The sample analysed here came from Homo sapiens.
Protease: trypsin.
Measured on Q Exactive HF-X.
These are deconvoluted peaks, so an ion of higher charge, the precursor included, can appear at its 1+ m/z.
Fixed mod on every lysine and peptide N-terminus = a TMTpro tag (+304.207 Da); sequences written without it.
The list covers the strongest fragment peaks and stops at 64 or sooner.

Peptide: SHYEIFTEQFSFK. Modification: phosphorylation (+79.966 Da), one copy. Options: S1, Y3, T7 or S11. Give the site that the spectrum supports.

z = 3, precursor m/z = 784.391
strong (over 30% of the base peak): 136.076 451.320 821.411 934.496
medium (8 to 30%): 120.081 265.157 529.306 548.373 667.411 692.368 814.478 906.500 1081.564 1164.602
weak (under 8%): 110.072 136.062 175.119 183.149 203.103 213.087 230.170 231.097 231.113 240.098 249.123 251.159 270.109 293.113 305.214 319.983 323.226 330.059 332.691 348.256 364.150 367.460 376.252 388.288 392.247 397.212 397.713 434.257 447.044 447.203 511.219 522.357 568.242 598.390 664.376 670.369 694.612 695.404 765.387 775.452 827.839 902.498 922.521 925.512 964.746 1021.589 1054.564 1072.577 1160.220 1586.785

S11 is the modified position, so the peptide reads SHYEIFTEQFS[Phospho]FK. Ion(s) y3 at 765.387 and b10 at 1586.785: match for S11, no match for T7. Ion evidence (b3 at 692.368, b4 at 821.411 and b5 at 934.496) fits S11, not Y3. The assignment to S11 agrees with b2 at 529.306, b4 at 821.411 and b5 at 934.496, while the assignment to S1 does not.

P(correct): 99%
Fragment ions: 451.320 [y1], 598.390 [y2], 765.387 [y3], 392.247 [b1], 529.306 [b2], 265.157 [b2(2+)], 692.368 [b3], 821.411 [b4], 934.496 [b5], 1081.564 [b6], 1586.785 [b10], 667.411 [y3-98], 814.478 [y4-98], 1164.602 [b7-18], 664.376 [a3], 906.500 [a5], 203.103 [TE-28 internal], 213.087 [TE-18 internal], 231.097 [TE internal], 231.113 [FT-18 internal], 249.123 [FT internal], 293.113 [YE internal], 110.072 [H immonium], 120.081 [F immonium], 136.076 [Y immonium], 305.214 [intact tag]